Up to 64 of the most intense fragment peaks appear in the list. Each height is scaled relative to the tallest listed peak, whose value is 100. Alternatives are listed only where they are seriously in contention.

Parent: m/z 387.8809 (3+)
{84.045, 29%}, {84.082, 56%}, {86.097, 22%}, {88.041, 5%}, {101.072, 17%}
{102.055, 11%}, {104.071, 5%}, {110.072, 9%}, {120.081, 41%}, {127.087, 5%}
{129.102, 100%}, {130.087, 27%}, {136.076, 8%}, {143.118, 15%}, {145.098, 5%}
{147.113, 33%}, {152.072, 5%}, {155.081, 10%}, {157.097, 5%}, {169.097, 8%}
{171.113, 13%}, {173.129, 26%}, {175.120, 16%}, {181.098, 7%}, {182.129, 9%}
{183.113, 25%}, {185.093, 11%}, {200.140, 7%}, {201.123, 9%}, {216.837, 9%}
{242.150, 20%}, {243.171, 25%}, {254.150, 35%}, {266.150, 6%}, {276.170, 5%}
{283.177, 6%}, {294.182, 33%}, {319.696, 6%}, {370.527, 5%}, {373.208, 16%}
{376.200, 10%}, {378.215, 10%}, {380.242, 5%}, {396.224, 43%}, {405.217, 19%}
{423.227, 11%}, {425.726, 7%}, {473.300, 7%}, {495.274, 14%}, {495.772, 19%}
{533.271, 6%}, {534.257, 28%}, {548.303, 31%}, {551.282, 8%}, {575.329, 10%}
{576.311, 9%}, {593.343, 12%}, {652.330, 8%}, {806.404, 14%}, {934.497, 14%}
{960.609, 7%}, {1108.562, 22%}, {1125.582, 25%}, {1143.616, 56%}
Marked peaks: y1 = 147.113; y2 = 294.182; y3 = 423.227; y4 = 551.282; y5 = 652.330; y7 = 806.404; y8 = 934.497; y1-H2O = 129.102; y1-NH3 = 130.087; y2-H2O = 276.170; y3-H2O = 405.217; y4-H2O = 533.271; y4-NH3 = 534.257; b4-NH3 = 396.224; b6-H2O = 593.343; b8-H2O²⁺ = 425.726; a1 = 101.072; a2 = 200.140; int(KGP) = 283.177; E-H2O immonium = 84.045; K-NH3 immonium = 84.082; E immonium = 102.055; F immonium = 120.081
Shortlist: {"QVKGPTQEFK": "99%"}
Share of listed intensity explained: 49%
Cleavages seen: 7 of 9
Stretches of unproven order: Q1-V2, G4-P5

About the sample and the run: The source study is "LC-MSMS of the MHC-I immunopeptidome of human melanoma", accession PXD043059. Sample source (organism): Homo sapiens. Prep note: protease digestion skipped. Spectra were acquired on orbitrap.